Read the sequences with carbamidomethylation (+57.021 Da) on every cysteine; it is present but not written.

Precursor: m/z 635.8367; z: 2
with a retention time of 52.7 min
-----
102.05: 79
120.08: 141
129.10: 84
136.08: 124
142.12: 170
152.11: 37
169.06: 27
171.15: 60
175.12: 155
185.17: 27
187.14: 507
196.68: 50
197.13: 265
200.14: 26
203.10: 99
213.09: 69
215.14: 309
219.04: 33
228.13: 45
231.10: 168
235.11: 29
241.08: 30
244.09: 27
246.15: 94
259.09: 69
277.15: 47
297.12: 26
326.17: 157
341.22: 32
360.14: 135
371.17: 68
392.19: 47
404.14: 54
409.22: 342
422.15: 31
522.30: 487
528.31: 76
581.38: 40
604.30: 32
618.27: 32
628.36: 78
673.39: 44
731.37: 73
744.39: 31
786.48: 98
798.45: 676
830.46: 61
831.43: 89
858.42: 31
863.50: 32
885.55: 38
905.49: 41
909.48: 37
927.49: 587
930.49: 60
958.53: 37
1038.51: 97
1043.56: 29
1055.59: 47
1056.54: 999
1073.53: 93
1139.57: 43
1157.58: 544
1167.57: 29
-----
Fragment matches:
175.12 → y1
246.15 → y2
409.22 → y3
522.30 → y4
798.45 → y6
927.49 → y7
1056.54 → y8
1157.58 → y9
215.14 → b2
392.19 → y3-NH3
909.48 → y7-H2O
1139.57 → y9-H2O
197.13 → b2-H2O
326.17 → b3-H2O
618.27 → b5-H2O
187.14 → a2
203.10 → int TE-CO
213.09 → int TE-H2O
231.10 → int TE
235.11 → int YA
241.08 → int EE-H2O
259.09 → int EE
277.15 → int YL
360.14 → int TEE
404.14 → int EEY-H2O
422.15 → int EEY
102.05 → imm. E
136.08 → imm. Y
Rank 1: ITEEYLLYAR
ID confidence: very high
Modifications: none; Mass error: -1.3 ppm; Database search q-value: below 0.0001; Protein: tRNA ligase (SMACR_07337, A0A8S8ZJL0); Position in protein: 479-488; Protein's organism: Sordaria macrospora; Order not shown by the fragments: Y5-L6

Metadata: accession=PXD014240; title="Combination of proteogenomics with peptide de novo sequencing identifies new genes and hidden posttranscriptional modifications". Organism of origin: Sordaria macrospora. The sample: strain: R19027 (wild type); genotype: wild type; genome: PRJNA391581; material: mycelium; time: 7 days; medium: BMM liquid medium; method: trypsin digestion, pH 8. Protease for the digest: trypsin.